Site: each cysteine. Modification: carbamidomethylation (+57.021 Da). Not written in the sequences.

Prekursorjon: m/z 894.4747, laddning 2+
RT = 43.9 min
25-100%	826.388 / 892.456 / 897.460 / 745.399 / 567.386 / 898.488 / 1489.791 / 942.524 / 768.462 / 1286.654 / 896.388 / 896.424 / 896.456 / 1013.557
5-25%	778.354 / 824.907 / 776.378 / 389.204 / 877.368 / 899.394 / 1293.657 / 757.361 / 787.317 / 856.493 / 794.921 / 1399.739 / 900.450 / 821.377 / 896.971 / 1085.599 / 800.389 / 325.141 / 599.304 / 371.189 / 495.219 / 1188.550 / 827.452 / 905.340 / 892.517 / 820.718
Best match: TSSLIDSAASSGGSPPILK (prob. 90%)
Theoretical neutral mass: 1786.9313 Da
Error: +2.0 ppm
Share of listed intensity explained: 24%
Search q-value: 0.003
Marked peaks: {"y5": 567.39, "y8 +GGS": 768.46, "y10 +SS": 942.52, "y11 +A": 1013.56, "y14 +DSA": 1286.65, "y15 +I": 1399.74, "b4": 389.20, "b4-H2O": 371.19, "b6-H2O": 599.30}

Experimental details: Sample source (organism): Arabidopsis thaliana. The protease used was trypsin. Measurements were performed with maXis as the instrument.